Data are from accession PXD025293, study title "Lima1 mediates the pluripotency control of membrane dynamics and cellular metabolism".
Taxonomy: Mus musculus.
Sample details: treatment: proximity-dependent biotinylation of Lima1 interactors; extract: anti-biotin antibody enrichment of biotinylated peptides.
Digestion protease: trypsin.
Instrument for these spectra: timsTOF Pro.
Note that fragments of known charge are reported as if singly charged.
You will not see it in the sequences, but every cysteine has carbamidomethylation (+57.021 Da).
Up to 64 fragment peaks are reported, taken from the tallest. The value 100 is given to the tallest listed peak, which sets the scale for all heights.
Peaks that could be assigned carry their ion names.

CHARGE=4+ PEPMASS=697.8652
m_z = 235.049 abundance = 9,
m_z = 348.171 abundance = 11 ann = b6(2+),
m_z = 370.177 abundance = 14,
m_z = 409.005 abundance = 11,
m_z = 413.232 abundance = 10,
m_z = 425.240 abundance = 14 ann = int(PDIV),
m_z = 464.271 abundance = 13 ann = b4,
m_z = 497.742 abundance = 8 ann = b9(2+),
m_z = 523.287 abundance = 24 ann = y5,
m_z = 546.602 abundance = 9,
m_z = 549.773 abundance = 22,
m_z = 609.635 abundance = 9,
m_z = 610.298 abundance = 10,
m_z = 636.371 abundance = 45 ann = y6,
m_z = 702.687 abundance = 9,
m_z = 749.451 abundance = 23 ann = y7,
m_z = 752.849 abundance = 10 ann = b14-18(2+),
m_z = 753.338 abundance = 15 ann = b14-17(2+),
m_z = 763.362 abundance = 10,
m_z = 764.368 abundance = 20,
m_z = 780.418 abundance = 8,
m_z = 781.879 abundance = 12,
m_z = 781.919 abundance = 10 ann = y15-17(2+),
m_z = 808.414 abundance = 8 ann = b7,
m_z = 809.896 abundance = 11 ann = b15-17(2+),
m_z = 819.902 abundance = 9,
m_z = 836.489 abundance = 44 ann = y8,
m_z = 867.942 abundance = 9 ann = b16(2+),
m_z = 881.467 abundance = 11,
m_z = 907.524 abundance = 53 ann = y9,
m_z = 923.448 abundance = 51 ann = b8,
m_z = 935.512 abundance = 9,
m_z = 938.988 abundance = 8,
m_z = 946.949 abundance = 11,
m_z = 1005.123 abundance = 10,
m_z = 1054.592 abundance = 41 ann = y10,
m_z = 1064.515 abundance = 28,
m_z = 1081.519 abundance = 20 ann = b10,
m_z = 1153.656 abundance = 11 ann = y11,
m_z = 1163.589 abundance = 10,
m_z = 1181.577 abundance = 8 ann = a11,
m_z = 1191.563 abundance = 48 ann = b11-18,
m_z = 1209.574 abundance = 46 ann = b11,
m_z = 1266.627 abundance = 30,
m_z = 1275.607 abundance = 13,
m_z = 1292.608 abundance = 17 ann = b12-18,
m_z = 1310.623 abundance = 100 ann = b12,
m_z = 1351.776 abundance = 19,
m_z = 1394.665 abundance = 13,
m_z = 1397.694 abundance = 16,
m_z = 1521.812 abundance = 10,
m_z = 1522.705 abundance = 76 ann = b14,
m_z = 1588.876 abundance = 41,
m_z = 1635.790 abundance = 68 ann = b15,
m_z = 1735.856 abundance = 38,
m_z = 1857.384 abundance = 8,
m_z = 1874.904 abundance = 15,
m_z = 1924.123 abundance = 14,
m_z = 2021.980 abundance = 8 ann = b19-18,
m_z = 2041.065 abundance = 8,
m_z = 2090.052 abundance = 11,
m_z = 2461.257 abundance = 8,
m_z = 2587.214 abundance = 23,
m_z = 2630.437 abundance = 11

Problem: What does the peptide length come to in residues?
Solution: Residue count: 26.

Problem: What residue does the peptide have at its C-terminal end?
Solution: Lysine (K).

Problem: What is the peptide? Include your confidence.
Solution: RGIHCAIDASQTPDIVFASILAAFSK (confident, 99%)

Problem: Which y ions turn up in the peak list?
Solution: y5, y6, y7, y8, y9, y10 and y11.

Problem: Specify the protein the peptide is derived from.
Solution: Adenylate kinase 2, mitochondrial (Ak2, Q9WTP6), residues 204 to 229.

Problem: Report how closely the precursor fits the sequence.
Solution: Error -2.2 ppm vs. calculated m/z 697.8667.

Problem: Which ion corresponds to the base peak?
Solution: The peak at m/z 1310.623 is b12: the first 12 residues (RGIHCAIDASQT), charge 1+.